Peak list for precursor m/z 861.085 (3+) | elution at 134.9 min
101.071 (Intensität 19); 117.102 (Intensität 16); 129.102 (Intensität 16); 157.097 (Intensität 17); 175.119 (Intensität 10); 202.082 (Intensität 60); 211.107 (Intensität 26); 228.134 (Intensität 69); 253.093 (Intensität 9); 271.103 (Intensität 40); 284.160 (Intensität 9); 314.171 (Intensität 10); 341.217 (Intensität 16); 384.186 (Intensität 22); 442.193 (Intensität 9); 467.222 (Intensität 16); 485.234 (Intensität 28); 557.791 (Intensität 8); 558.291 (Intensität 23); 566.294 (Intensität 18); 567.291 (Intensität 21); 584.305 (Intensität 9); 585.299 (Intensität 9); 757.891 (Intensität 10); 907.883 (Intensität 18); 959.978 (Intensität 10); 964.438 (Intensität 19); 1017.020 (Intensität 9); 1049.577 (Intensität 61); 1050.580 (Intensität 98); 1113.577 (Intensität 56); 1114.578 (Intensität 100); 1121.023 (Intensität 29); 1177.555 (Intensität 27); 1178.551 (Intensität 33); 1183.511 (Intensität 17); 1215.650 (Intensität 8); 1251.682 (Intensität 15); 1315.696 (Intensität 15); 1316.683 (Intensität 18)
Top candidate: VQLAELIDC[+57.0215]LDKGYWEAELC[+57.0215]R
Assignment confidence: 90%
Monoisotopic mass: 2580.2352 Da | Cleavages seen: 6 of 20 | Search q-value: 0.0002 | Neutral mass: 2580.233 Da | Stretches of unproven order: V1-Q2, A4-L6, D8-K12, G13-C20
Explained peaks: immonium Q = 101.071, y1 = 175.119, b2-NH3 = 211.107, b2 = 228.134, internal LAE = 314.171, b3 = 341.217, y14 2+ = 907.883, y15 2+ = 964.438, y18 2+ = 1121.023, y19 2+ = 1177.555, y9 = 1183.511

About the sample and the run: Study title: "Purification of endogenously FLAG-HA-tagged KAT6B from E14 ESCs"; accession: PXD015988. The biological source of the sample is Mus musculus. Sample conditions: strain: E14 embryonic stem cells; material: nuclear extract; genotype: endogenous N-terminal FLAG-HA-tagged Kat6b; treatment: FLAG affinity purification, bait KAT6B; extract: anti-FLAG pull-down eluate, in-gel trypsin digest. Enzymatic digestion was performed using trypsin. Peptides were fragmented with HCD and the spectra were recorded on Orbitrap Fusion Lumos.